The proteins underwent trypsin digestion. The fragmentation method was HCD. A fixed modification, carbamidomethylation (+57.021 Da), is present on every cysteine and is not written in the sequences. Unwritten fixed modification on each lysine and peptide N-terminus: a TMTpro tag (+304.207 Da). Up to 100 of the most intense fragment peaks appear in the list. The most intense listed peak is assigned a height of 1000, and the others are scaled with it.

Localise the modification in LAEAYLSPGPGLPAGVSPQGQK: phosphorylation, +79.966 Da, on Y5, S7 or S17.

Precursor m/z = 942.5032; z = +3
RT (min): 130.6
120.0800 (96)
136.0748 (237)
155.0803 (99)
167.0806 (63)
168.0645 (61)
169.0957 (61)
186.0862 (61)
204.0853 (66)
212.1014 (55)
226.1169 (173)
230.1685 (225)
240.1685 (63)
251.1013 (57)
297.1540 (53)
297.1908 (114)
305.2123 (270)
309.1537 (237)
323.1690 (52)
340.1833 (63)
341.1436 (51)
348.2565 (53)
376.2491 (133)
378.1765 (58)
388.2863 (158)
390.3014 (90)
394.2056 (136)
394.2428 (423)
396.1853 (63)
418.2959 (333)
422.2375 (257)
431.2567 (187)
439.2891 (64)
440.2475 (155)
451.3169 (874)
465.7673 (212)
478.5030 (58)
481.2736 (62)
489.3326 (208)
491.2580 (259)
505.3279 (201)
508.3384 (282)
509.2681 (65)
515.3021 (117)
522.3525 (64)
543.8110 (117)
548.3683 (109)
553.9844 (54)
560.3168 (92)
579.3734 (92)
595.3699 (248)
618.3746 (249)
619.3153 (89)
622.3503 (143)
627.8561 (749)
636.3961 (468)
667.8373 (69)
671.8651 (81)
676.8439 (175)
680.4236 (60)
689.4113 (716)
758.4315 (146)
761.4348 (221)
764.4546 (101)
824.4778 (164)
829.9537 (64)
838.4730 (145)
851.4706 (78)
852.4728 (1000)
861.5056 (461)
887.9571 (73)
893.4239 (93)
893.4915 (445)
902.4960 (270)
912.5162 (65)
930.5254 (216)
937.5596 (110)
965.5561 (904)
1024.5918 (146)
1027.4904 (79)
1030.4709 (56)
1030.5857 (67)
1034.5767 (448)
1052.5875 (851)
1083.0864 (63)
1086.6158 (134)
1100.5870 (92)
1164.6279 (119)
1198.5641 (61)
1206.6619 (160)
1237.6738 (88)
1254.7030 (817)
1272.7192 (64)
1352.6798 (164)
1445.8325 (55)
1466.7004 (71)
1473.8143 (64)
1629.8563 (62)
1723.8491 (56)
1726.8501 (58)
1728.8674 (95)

LAEAYLSPGPGLPAGVS[Phospho]PQGQK, modified at S17. Looking at y(10)^2 at 676.8439, b(7) at 1052.5875 and y(10) at 1352.6798, the match is with S17, not with S7. Judged by b(5) at 852.4728, b(6) at 965.5561 and b(7) at 1052.5875, the fit is to S17 and not to Y5.

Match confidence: almost certain, 99%
Fragment matches: {"imm Y": 136.0748, "internal PG": 155.0803, "internal PA": 169.0957, "internal QG": 186.0862, "internal GPG": 212.1014, "internal PQ": 226.1169, "tag ion": 305.2123, "internal PGPG": 309.1537, "a(1)": 390.3014, "b(1)": 418.2959, "internal PGPGL": 422.2375, "y(5)^2": 431.2567, "y(1)": 451.3169, "y(6)-H3PO4^2": 465.7673, "b(2)": 489.3326, "y(7)-H3PO4^2": 515.3021, "y(8)-H3PO4^2": 543.8110, "y(2)": 579.3734, "b(3)": 618.3746, "y(9)-H2O^2": 619.3153, "y(10)-H3PO4^2": 627.8561, "y(3)": 636.3961, "y(10)-H2O^2": 667.8373, "y(10)^2": 676.8439, "b(4)": 689.4113, "y(13)-H3PO4^2": 761.4348, "y(4)": 764.4546, "a(5)": 824.4778, "y(15)-H3PO4^2": 838.4730, "b(5)": 852.4728, "y(5)": 861.5056, "y(6)-H3PO4": 930.5254, "a(6)": 937.5596, "b(6)": 965.5561, "a(7)": 1024.5918, "b(7)-H2O": 1034.5767, "b(7)": 1052.5875, "y(8)-H3PO4": 1086.6158, "b(9)": 1206.6619, "y(10)-H3PO4": 1254.7030, "y(10)": 1352.6798, "a(12)": 1445.8325, "b(12)": 1473.8143}